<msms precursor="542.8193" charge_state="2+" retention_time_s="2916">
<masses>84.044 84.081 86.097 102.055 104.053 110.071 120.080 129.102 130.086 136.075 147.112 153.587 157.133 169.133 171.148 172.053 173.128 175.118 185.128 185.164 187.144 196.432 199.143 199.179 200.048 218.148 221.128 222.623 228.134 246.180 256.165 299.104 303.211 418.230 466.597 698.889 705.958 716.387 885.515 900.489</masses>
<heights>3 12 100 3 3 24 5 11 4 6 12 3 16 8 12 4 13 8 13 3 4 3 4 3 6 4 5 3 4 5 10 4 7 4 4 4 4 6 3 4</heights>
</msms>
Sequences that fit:
#1 IAAINALGDVK (prob. 0.99)
Molecular formula: C48H85N13O15
Calculated monoisotopic mass: 1083.6288 Da
Precursor error: -4.4 ppm
Share of listed intensity explained: 55%
Backbone bonds with an ion: 6 of 10
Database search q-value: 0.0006
Residues whose order the peaks leave open: I1-A2, N5-L7, G8-D9
Peaks accounted for: 147.112 y1; 246.180 y2; 418.230 y4; 716.387 y7; 185.128 b2; 256.165 b3; 129.102 y1-H2O; 130.086 y1-NH3; 157.133 a2; 228.134 int. IN; 84.081 K-NH3 immonium; 86.097 L/I immonium

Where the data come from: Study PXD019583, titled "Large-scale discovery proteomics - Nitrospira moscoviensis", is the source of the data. The biological source of the sample is Nitrospira moscoviensis. Conditions of this sample: run type: fraction series; strain: M-1; genome: NZ_CP011801.1; material: cells; medium: NOB mineral salts medium with nitrite; setting: membrane bioreactor, steady state; extract: soluble protein fraction, high pH reversed-phase fractionated; fraction: high pH fraction 5. Proteins were cut into peptides with trypsin. Run on Q Exactive.